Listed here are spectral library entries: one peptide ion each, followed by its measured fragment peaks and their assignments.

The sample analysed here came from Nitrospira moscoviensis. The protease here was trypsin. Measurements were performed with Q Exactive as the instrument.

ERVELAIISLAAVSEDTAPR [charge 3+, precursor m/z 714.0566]
147.112 (86) 155.080 (70)[int TA-H2O] 157.096 (79) 158.092 (56)[y1-NH3] 159.111 (56)[int VS-CO] 173.092 (59)[int TA]
173.128 (134)[int IS-CO] 175.118 (328)[y1] 183.112 (149)[int IS-H2O] 185.127 (155)[int LA] 185.164 (70) 186.086 (53)
187.106 (68)[int VS] 192.076 (52) 197.127 (158) 201.123 (217)[int IS] 215.138 (78) 235.142 (57)
246.188 (54) 255.144 (319)[y2-NH3] 258.144 (81)[int AVS] 272.172 (359)[y2] 296.196 (190) 343.206 (132)[y3]
346.123 (75)[int EDT] 349.276 (51) 349.694 (124)[b6^2] 392.243 (58) 406.237 (165)[b7^2] 441.252 (71)
444.254 (655)[y4] 462.779 (192)[b8^2] 470.337 (94) 497.288 (478)[b9-H2O^2] 506.294 (225)[b9^2] 553.831 (248)[b10-H2O^2]
559.284 (240)[y5] 626.391 (90) 627.339 (70)[b5] 681.796 (61) 688.321 (300)[y6] 698.381 (713)[b6]
775.354 (1000)[y7] 783.473 (127)[a7] 811.465 (821)[b7] 851.900 (78) 874.425 (547)[y8] 885.436 (138)
896.556 (79)[a8] 924.546 (239)[b8] 945.458 (618)[y9] 993.568 (726)[b9-H2O] 1011.579 (353)[b9] 1016.492 (417)[y10]
1055.544 (86) 1124.670 (93)[b10] 1158.579 (73) 1195.698 (99)[b11] 1216.605 (106)[y12] 1266.741 (124)[b12]
1435.922 (63) 1734.108 (62) 1881.398 (91)
Est. probability: 99%

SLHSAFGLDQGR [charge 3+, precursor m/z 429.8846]
91.057 (45) 98.984 (149) 110.071 (498)[Imm-H] 112.087 (52)[Imm-R-NH3] 120.080 (705)[Imm-F] 129.102 (71)
133.060 (95) 143.117 (232)[int GL-CO] 149.044 (49) 158.092 (146)[y1-NH3] 167.055 (128) 171.112 (79)[int GL]
173.960 (48) 175.118 (221)[y1] 187.975 (136) 199.591 (100) 199.976 (171) 205.968 (293)
205.986 (45) 208.955 (91) 215.113 (78)[y2-NH3] 217.986 (63) 219.983 (111) 220.955 (67)
223.979 (46) 225.098 (120)[int HS] 229.602 (47)[y4-NH3^2] 231.983 (439) 232.139 (298)[y2] 235.978 (70)
244.091 (58)[int DQ] 250.014 (44) 260.012 (51) 278.123 (42)[int HSA-H2O] 296.133 (48)[int HSA] 308.165 (75)
310.014 (142) 320.171 (127)[b3-H2O] 326.145 (44) 336.676 (42) 338.180 (173)[b3] 338.800 (45)
340.797 (61) 342.185 (75)[y3-H2O] 343.171 (198)[y3-NH3] 359.026 (545) 360.197 (793)[y3] 403.785 (42)
407.202 (57)[b4-H2O] 425.213 (115)[b4] 458.196 (55)[y4-NH3] 468.253 (45)[a5] 475.224 (1000)[y4] 478.239 (167)[b5-H2O]
496.248 (112)[b5] 500.224 (40) 588.309 (105)[y5] 627.317 (43)[y6-H2O] 641.298 (64) 645.327 (197)[y6]
646.320 (70) 672.336 (62) 682.326 (132)[b7-H2O] 700.338 (227)[b7]
Est. probability: 99%

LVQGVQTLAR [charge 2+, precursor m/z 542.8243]
75.255 (159) 77.998 (96) 83.445 (104) 84.045 (199)[Imm-Q-NH3] 84.081 (132) 86.097 (1000)[Imm-L/I]
92.909 (119) 96.939 (127) 101.071 (428)[Imm-Q] 101.176 (94) 120.081 (131) 126.726 (100)
129.101 (219) 153.580 (138) 175.118 (289)[y1] 185.164 (910)[a2] 205.209 (118) 213.159 (145)[b2]
216.520 (112) 225.633 (115) 228.131 (107)[int VQ] 240.134 (108) 285.154 (178)[int VQG] 314.761 (127)
368.832 (102) 427.743 (240)[y8-H2O^2] 428.246 (251)[y8-NH3^2] 460.286 (254)[y4] 470.335 (140) 588.337 (365)[y5]
687.407 (182)[y6] 699.244 (115) 706.703 (113) 744.425 (613)[y7] 836.198 (133) 855.457 (134)[y8-NH3]
872.483 (625)[y8] 933.762 (137)
Est. probability: 99%

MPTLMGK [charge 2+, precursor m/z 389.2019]
56.050 (467) 57.070 (88) 61.011 (138) 69.070 (65) 70.066 (478)[Imm-P] 71.086 (109)
72.081 (135) 72.513 (112) 74.060 (31)[Imm-T] 84.045 (44) 84.081 (182)[Imm-K-NH3] 86.097 (375)[Imm-L/I]
91.058 (45) 92.916 (27) 98.984 (75) 99.044 (43) 101.060 (62) 101.071 (36)
104.053 (1000)[Imm-M] 110.071 (43) 111.044 (89) 111.117 (69) 112.087 (27) 120.081 (86)
129.054 (271) 129.102 (166)[y1-H2O] 130.086 (88)[y1-NH3] 136.075 (39) 147.064 (300) 147.112 (81)[y1]
155.080 (38) 158.092 (29) 159.064 (29) 167.055 (28) 171.112 (52) 175.119 (80)
176.988 (28) 181.096 (83) 186.123 (56)[y2-H2O] 187.143 (67) 197.128 (34) 199.107 (63)
201.067 (27) 201.103 (27)[a2] 204.134 (156)[y2] 215.139 (58) 223.063 (71) 224.063 (27)
285.009 (57) 294.180 (86)[int PTL-H2O] 299.060 (34) 301.061 (38) 312.190 (103)[int PTL] 314.853 (91)
323.682 (184)[y6^2] 335.173 (181)[y3] 355.068 (502) 373.079 (51) 448.256 (81)[y4] 470.380 (34)
529.349 (39) 549.302 (137)[y5] 559.285 (35) 646.355 (81)[y6]
Est. probability: 99%

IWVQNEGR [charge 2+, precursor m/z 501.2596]
70.066 (108) 72.081 (179)[Imm-V] 72.404 (102) 84.045 (20)[Imm-E-H2O] 84.081 (376) 86.097 (1000)[Imm-L/I]
101.071 (29)[Imm-Q] 101.107 (47) 110.071 (59) 112.087 (30)[Imm-R-NH3] 113.107 (41) 115.086 (19)
120.081 (36) 129.102 (521) 130.065 (111) 130.086 (58) 132.080 (93) 141.102 (853)
147.112 (119) 158.092 (44)[y1-NH3] 159.091 (224)[Imm-W] 170.059 (79) 173.128 (20) 175.118 (111)[y1]
187.086 (153) 197.164 (56) 215.112 (20)[y2-NH3] 224.175 (25) 227.153 (36) 228.133 (52)[int VQ]
232.139 (137)[y2] 241.132 (73) 242.185 (26) 244.090 (33)[int NE] 246.180 (34) 258.158 (120)[int WV-CO]
272.174 (393)[a2] 286.153 (23)[int WV] 300.169 (311)[b2] 359.264 (20) 361.180 (31)[y3] 381.800 (20)
382.207 (27) 400.217 (25) 436.206 (41)[y7-NH3^2] 458.194 (35)[y4-NH3] 475.222 (124)[y4] 487.320 (19)
495.290 (34) 558.353 (49) 585.272 (94)[y5-H2O] 586.254 (102)[y5-NH3] 603.281 (305)[y5] 641.391 (22)
657.422 (26) 667.312 (20) 685.320 (32)[y6-NH3] 702.349 (807)[y6] 758.467 (78) 759.479 (71)
872.545 (20) 888.426 (135)[y7] 889.418 (61) 1033.555 (20)
Est. probability: 99%